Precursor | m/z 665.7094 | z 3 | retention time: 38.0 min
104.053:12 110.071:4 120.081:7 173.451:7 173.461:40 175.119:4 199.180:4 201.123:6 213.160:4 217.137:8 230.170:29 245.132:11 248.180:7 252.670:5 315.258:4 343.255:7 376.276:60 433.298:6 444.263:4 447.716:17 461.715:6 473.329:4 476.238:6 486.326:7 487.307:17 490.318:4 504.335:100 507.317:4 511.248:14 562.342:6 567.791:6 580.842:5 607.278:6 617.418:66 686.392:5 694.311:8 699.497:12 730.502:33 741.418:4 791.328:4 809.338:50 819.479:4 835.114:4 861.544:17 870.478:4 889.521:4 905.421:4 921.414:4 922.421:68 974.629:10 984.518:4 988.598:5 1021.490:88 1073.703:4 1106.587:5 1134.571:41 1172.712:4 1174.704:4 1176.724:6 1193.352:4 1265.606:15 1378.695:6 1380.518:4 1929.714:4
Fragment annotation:
ion	m/z
y1	376.28
y2	504.34
y2 2+	252.67
y3	617.42
y4	730.50
y5	861.54
y6	974.63
y7	1073.70
b2	476.24
b3	607.28
b4	694.31
b5	809.34
b6	922.42
b7	1021.49
b8	1134.57
b9	1265.61
b10	1378.70
y2-H2O	486.33
y2-NH3	487.31
b5-H2O	791.33
int. IV	213.16
int. LM-CO	217.14
int. LM	245.13
imm(M)	104.05
intact tag	230.17
Peptide candidates: {"[TMT6plex]-MDMSN[Deamidated]IVLMLIQK[TMT6plex]": 0.99}
Modifications: a TMT 6/10/11-plex tag on the N-terminus, deamidation on N5 and a TMT 6/10/11-plex tag on K13
Share of listed intensity explained: 73%
Bonds covered: 11 of 12
Source protein: A-kinase anchor protein 4 (AKAP4, Q5JQC9)
Location: 624-636
Organism: Homo sapiens
Measured neutral mass: 1994.106 Da
Residues whose order the peaks leave open: M1-D2

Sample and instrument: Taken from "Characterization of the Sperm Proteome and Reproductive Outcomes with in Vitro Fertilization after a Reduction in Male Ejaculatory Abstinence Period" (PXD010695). The sample comes from Homo sapiens. Recorded for this sample: material: sperm from semen; clinical group: normal. enzyme=trypsin. Instrument: Orbitrap Fusion; fragmentation: HCD.